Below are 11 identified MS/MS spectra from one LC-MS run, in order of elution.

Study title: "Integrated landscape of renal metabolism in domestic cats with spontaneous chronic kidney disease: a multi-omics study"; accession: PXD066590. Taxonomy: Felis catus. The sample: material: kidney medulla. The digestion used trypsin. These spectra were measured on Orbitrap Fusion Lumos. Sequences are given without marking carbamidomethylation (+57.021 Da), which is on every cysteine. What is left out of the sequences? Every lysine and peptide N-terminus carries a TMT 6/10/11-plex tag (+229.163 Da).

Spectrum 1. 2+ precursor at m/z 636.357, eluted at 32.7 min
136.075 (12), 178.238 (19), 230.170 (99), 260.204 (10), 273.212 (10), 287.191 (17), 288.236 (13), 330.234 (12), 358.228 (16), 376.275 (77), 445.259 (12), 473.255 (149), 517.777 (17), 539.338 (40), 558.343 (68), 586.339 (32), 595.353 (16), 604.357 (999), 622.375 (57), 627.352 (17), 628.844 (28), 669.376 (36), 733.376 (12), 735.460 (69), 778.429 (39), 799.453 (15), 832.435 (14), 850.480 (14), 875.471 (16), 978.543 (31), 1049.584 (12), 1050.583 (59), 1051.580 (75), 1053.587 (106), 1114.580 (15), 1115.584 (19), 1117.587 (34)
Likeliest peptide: GADIM[+15.9949]YK
Assignment confidence: 99%
Alternatives: none in contention
Share of listed intensity explained: 77%; Neutral mass: 1270.699 Da
Interpreted peaks:
mz,ion
604.36,parent-CH4SO 2+
473.26,b3
230.17,tag ion
376.28,y1
735.46,y4-CH4SO
558.34,a4
622.38,y3-CH4SO
539.34,y2
669.38,b5-CH4SO
586.34,b4
627.35,parent-H2O 2+
287.19,b1
358.23,b2
799.45,y4
832.44,b6-CH4SO
330.23,a2
445.26,a3
136.08,Y immonium
733.38,b5

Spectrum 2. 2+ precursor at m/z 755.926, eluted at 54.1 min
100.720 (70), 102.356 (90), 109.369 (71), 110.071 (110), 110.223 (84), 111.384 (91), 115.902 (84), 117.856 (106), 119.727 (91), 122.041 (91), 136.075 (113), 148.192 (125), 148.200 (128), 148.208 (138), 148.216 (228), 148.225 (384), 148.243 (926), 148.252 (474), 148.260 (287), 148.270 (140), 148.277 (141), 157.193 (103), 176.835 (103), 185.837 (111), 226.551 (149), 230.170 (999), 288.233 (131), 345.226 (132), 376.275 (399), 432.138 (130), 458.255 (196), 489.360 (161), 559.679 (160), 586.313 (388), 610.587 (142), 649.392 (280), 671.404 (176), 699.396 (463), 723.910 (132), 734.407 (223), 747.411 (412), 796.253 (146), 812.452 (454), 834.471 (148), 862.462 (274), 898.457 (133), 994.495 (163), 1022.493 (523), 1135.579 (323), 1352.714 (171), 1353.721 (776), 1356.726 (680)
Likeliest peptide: GGNQLYCIK
Assignment confidence: 99%
Alternatives: none in contention
Share of listed intensity explained: 43%; Protein match: Complement component C6 (C6, A0ABI7YTL9); Neutral mass: 1509.837 Da
Interpreted peaks:
mz,ion
230.17,tag ion
1022.49,b7
699.40,b5
812.45,y4
747.41,parent-NH3 2+
376.28,y1
586.31,b4
1135.58,b8
649.39,y3
862.46,b6
458.26,b3
671.40,a5
994.50,a7
489.36,y2
834.47,a6
136.08,Y immonium

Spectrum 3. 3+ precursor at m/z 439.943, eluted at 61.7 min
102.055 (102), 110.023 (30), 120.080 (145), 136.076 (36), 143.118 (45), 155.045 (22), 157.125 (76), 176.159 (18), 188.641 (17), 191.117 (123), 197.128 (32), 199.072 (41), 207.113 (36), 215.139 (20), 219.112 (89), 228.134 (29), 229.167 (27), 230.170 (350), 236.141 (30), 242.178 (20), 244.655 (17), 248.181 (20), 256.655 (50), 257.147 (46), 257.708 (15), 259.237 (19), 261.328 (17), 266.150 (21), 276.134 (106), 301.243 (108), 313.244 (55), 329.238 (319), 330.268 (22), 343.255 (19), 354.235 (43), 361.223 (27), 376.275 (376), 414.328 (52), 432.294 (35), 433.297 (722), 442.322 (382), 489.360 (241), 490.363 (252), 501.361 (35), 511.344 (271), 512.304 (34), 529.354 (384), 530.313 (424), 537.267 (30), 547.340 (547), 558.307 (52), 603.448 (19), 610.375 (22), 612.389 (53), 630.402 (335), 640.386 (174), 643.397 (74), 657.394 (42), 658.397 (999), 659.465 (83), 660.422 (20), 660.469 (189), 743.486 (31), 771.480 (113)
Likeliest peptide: VISELNGK
Assignment confidence: 99%
Alternatives: none in contention
Share of listed intensity explained: 72%; Protein match: Large ribosomal subunit protein P2 (RPLP2, A0ABI7W5F3); Neutral mass: 1316.807 Da
Interpreted peaks:
mz,ion
658.40,b4
433.30,y2
547.34,y3
530.31,y3-NH3
529.35,b3
442.32,b2
376.28,y1
230.17,tag ion
630.40,a4
329.24,b1
511.34,b3-H2O
640.39,b4-H2O
771.48,b5
301.24,a1
102.06,E immonium
643.40,y4-NH3
414.33,a2
501.36,a3
743.49,a5
228.13,LN internal
660.42,y4
188.64,y1 2+

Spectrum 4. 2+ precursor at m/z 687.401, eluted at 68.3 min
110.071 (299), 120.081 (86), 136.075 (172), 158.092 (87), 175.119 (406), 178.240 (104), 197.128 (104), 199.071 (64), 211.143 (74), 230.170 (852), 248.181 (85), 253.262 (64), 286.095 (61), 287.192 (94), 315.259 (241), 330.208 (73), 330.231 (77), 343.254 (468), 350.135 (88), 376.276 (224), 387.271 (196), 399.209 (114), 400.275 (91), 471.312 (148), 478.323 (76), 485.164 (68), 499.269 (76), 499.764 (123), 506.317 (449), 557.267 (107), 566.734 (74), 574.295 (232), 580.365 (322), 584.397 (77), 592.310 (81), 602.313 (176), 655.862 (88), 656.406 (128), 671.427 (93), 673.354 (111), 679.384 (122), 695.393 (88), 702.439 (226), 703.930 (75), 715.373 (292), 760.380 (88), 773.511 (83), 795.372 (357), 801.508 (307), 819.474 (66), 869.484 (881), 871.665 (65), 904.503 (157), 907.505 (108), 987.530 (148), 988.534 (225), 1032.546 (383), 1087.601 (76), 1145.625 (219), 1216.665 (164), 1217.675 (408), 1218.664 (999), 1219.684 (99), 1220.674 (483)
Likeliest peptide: GLALSNSDVIR
Assignment confidence: 90%
Alternatives: none in contention
Share of listed intensity explained: 18%; Protein match: Ubiquitin carboxyl-terminal hydrolase (UCHL5, A0ABI7Y4R4); Neutral mass: 1372.787 Da
Interpreted peaks:
mz,ion
230.17,tag ion
175.12,y1
387.27,y3
471.31,b3
987.53,b8
287.19,b1
671.43,b5
400.28,b2
158.09,y1-NH3
584.40,b4
1087.60,y10

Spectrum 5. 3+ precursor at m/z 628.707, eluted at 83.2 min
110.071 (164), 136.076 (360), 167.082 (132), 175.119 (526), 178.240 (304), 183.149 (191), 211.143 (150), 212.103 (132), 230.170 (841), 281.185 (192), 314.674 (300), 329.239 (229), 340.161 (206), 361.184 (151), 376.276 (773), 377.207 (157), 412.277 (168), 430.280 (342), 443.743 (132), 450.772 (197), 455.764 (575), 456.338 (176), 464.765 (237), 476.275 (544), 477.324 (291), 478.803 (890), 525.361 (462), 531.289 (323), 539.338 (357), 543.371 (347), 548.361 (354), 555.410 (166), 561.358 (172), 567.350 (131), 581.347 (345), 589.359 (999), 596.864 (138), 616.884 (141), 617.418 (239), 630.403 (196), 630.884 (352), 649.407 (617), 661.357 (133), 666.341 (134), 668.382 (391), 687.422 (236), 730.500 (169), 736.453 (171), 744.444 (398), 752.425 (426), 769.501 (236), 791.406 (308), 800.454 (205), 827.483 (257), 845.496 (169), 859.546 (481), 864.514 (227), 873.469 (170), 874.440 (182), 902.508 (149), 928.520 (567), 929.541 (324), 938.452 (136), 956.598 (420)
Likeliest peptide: M[+15.9949]VIPNQPPLTATK
Assignment confidence: 99%
Alternatives: none in contention
Share of listed intensity explained: 45%; Protein match: LIM zinc-binding domain-containing protein (LPP, A0ABI8AAJ6); Neutral mass: 1883.099 Da
Interpreted peaks:
mz,ion
589.36,b3
478.80,y7 2+
230.17,tag ion
376.28,y1
649.41,y4
928.52,b6
476.28,b2
859.55,y6
525.36,b3-CH4SO
956.60,y7
548.36,y3
430.28,y6 2+
477.32,y2
864.51,b6-CH4SO
340.16,PNQ internal
800.45,b5
561.36,a3
736.45,b5-CH4SO
412.28,b2-CH4SO
377.21,b1

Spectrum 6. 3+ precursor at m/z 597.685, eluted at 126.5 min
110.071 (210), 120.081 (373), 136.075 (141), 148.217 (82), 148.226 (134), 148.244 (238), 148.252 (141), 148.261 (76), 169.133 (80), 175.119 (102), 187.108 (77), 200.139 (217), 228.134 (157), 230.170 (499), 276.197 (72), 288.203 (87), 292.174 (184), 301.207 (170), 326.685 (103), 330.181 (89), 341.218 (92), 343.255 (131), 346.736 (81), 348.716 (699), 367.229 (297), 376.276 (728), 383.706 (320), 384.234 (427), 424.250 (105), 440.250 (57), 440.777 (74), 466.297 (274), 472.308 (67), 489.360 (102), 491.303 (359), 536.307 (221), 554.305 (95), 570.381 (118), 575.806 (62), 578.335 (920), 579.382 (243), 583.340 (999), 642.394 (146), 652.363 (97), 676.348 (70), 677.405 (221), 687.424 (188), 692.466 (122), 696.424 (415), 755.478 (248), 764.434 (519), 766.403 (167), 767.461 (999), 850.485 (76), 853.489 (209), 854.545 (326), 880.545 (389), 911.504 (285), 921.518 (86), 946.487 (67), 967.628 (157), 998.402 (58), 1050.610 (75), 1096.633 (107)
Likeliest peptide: APGQLALFSVSDK
Assignment confidence: 99%
Alternatives: none in contention
Share of listed intensity explained: 48%; Protein match: Bifunctional purine biosynthesis protein ATIC (ATIC, A0ABI7ZRX7); Neutral mass: 1790.033 Da
Interpreted peaks:
mz,ion
767.46,b6
583.34,b4
578.34,y3
376.28,y1
764.43,y5
230.17,tag ion
696.42,b5
880.55,b7
120.08,F immonium
491.30,y2
911.50,y6
677.41,y4
301.21,b1
1096.63,b9-H2O
187.11,SV internal

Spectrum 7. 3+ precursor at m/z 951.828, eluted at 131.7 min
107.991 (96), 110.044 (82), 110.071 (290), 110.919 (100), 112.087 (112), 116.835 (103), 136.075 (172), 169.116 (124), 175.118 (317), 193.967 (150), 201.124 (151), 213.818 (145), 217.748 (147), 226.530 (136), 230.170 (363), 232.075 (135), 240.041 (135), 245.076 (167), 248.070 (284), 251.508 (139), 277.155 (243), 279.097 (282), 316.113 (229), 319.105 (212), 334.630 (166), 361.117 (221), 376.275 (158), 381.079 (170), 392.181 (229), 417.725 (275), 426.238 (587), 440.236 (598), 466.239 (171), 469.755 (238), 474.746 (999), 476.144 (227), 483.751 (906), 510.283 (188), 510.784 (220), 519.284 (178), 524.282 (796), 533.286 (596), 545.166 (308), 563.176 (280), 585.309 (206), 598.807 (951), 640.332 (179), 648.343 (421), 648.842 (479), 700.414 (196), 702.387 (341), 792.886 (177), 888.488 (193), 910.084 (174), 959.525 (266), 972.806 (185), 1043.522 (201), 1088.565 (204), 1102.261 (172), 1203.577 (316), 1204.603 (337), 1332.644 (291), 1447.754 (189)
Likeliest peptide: VQNNGHSVMVLLEDEASVTGGGLAAR
Assignment confidence: 90%
Alternatives: none in contention
Share of listed intensity explained: 52%; Protein match: Carbonic anhydrase (CA4, A0ABI7XS31); Neutral mass: 2852.462 Da
Interpreted peaks:
mz,ion
474.75,b7-H2O 2+
598.81,b9 2+
483.75,b7 2+
524.28,b8-H2O 2+
440.24,b6 2+
533.29,b8 2+
648.84,b10 2+ isotope
648.34,b10 2+
230.17,tag ion
702.39,y8
175.12,y1
1203.58,y13
1332.64,y14
110.07,H immonium
959.53,y11
316.11,DEA internal
1088.57,y12
888.49,y10
245.08,ED internal
201.12,VT internal
112.09,R-NH3 immonium

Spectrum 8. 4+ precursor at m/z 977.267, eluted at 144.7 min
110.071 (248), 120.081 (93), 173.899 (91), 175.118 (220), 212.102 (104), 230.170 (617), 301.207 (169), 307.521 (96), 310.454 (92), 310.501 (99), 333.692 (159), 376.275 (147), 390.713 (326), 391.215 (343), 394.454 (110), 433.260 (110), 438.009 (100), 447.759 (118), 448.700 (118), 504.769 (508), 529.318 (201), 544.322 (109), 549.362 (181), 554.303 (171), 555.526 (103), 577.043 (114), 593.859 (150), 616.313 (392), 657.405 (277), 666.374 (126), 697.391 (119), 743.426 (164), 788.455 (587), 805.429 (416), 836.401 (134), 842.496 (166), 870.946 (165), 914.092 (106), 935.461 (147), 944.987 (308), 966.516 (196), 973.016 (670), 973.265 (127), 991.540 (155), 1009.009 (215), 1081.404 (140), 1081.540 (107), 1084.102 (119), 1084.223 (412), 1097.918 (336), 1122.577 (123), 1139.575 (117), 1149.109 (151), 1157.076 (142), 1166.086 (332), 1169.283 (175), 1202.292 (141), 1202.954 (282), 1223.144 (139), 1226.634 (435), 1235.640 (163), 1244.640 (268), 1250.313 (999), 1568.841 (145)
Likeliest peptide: AAEDYGVTKTDMFQTVDLFEGKDLAAVQR
Assignment confidence: 90%
Alternatives: none in contention
Share of listed intensity explained: 37%; Protein match: Transgelin (TAGLN, A0ABI8ADB1); Neutral mass: 3905.039 Da
Interpreted peaks:
mz,ion
973.02,parent-NH3 4+
230.17,tag ion
788.46,y12 2+
805.43,b11 2+
616.31,b4
1166.09,b17 2+
657.41,y6
1244.64,b28 3+
175.12,y1
301.21,b1
870.95,b12 2+
1149.11,y18 2+
593.86,y9 2+
935.46,b7
1157.08,b17-H2O 2+
836.40,b6
973.27,parent-NH3 4+ isotope
697.39,b9 2+
544.32,y5
120.08,F immonium

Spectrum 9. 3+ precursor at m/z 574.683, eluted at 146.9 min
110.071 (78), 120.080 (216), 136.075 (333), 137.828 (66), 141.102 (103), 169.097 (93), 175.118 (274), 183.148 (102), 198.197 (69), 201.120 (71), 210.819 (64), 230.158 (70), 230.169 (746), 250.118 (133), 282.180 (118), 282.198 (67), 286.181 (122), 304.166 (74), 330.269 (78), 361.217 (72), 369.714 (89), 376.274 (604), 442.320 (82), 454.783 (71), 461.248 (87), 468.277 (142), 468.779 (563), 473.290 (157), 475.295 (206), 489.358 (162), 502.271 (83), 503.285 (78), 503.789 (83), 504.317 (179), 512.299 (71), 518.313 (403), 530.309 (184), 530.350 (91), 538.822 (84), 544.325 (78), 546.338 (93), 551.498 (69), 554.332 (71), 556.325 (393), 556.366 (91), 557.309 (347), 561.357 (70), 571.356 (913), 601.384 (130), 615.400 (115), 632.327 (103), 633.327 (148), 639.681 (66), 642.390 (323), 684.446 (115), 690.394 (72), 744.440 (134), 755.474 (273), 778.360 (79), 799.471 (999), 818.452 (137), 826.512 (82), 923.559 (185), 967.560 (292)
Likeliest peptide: VLELDPALAPIVSR
Assignment confidence: 99%
Alternatives: none in contention
Share of listed intensity explained: 40%; Protein match: peptidylprolyl isomerase (AIP, A0ABI7YWV5); Neutral mass: 1721.027 Da
Interpreted peaks:
mz,ion
799.47,b5
571.36,b3
230.17,tag ion
642.39,y6
967.56,b7
175.12,y1
755.47,y7
923.56,y9
286.18,y5 2+
282.18,PAL internal
684.45,b4
442.32,b2
826.51,y8
361.22,y3
554.33,y5-NH3

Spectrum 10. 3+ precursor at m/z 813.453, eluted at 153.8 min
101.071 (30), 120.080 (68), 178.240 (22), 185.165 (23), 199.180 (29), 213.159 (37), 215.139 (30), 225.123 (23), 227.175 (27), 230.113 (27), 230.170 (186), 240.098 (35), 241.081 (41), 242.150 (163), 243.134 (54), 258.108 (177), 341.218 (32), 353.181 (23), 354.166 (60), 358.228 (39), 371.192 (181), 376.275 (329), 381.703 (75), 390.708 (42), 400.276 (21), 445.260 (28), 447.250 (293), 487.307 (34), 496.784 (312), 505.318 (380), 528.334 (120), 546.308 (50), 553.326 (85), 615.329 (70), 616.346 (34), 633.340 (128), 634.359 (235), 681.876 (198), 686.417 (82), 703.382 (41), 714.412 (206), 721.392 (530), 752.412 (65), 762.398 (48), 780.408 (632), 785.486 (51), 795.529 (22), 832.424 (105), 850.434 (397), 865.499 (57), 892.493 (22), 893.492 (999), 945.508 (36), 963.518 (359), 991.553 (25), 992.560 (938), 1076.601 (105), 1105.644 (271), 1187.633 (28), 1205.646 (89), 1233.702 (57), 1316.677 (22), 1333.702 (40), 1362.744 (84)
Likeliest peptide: QSTSFLVLQEILESEEK
Assignment confidence: 99%
Alternatives: none in contention
Share of listed intensity explained: 81%; Protein match: PDZ and LIM domain 1 (PDLIM1, A0ABI7XWP8); Neutral mass: 2437.337 Da
Interpreted peaks:
mz,ion
893.49,b6
992.56,b7
780.41,b5
721.39,y4
850.43,y5
505.32,y2
963.52,y6
376.28,y1
1105.64,b8
634.36,y3
230.17,tag ion
371.19,LQE internal
258.11,QE internal
242.15,LQ internal
633.34,b4
1076.60,y7
832.42,y5-H2O
1205.65,y8
1362.74,b10
615.33,b4-H2O
120.08,F immonium
752.41,a5
865.50,a6
1233.70,b9
243.13,EI internal
546.31,b3
762.40,b5-H2O
703.38,y4-H2O
1333.70,y9
358.23,b1
213.16,LV internal
945.51,y6-H2O
240.10,QE-H2O internal
616.35,y3-H2O
487.31,y2-H2O
341.22,VLQ internal
215.14,EI-CO internal
101.07,Q immonium
199.18,IL-CO internal
1187.63,y8-H2O
445.26,b2
230.11,QE-CO internal
227.18,IL internal
225.12,EI-H2O internal
185.17,LV-CO internal
353.18,LQE-H2O internal
1316.68,y9-NH3

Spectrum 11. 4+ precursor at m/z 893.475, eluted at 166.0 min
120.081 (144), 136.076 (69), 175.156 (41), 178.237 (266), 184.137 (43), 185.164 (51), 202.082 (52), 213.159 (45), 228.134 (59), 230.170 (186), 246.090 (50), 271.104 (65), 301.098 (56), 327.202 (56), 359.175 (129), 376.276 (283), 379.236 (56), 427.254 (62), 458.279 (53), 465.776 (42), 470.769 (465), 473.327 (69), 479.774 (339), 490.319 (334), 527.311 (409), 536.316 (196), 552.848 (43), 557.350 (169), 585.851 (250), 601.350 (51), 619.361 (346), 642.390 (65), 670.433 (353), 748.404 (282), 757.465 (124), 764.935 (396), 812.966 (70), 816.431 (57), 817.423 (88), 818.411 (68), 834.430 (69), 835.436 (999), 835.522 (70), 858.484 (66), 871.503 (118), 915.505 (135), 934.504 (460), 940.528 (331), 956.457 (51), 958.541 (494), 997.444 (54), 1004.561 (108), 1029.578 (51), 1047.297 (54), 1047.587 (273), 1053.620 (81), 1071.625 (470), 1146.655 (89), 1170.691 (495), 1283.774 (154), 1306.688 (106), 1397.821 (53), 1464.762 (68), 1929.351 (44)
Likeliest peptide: LDVLSNSLVINMLQSSYGTCVLVSEENK
Assignment confidence: 99%
Alternatives: none in contention
Share of listed intensity explained: 65%; Protein match: Fructose-1,6-bisphosphatase isozyme 2 (FBP2, A0ABI7WG32); Neutral mass: 3569.871 Da
Interpreted peaks:
mz,ion
835.44,y5
1170.69,b9
958.54,b7
1071.63,b8
934.50,y6
670.43,b4
619.36,y3
490.32,y2
940.53,b7-H2O
376.28,y1
748.40,y4
1047.59,y7
230.17,tag ion
557.35,b3
1283.77,b10
359.18,INM internal
757.47,b5
871.50,b6
1306.69,y9
1146.66,y8
817.42,y5-H2O
1053.62,b8-H2O
136.08,Y immonium
1464.76,y11
818.41,y5-NH3
228.13,IN internal
327.20,VIN internal
1397.82,b11
458.28,b2
202.08,SN internal
1029.58,y7-H2O
185.16,VL-CO internal
601.35,y3-H2O
246.09,NM internal
213.16,VL internal